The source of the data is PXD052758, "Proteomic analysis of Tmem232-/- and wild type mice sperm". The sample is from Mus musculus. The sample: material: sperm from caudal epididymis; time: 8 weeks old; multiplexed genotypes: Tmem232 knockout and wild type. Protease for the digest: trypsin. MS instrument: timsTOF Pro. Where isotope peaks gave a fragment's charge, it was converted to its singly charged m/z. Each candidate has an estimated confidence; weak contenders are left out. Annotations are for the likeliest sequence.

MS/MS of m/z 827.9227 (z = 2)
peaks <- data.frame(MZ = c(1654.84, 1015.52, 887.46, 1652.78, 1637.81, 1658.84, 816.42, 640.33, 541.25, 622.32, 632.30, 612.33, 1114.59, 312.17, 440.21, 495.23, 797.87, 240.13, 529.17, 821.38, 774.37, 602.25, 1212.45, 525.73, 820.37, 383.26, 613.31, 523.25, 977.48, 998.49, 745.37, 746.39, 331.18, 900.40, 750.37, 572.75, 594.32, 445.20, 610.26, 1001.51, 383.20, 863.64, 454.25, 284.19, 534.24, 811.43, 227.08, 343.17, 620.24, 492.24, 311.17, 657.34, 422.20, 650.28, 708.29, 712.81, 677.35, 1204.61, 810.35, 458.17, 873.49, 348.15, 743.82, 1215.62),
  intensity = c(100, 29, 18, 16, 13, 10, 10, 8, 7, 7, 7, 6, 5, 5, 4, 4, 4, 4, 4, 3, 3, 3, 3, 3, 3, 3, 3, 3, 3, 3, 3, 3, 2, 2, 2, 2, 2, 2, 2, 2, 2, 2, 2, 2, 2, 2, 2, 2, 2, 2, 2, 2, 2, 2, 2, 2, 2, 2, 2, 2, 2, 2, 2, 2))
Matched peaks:
b2	240.13
b3	311.17
b4-H2O	422.20
b4	440.21
b5-H2O	523.25
b5	541.25
a6	612.33
b6-H2O	622.32
y5	632.30
b6	640.33
b7-H2O	750.37
y7	816.42
y8	887.46
y9-NH3	998.49
y9	1015.52
y10	1114.59
y11	1215.62
precursor	1654.84
Leading candidate: [Gln->pyro-Glu]-QKAETVQAALEEAQR, probability 99%
Elemental formula: C69H115N21O26 | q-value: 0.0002 | Observed mass: 1653.831 Da | Residues whose order the peaks leave open: Q1-K2, A9-L10, E11-R15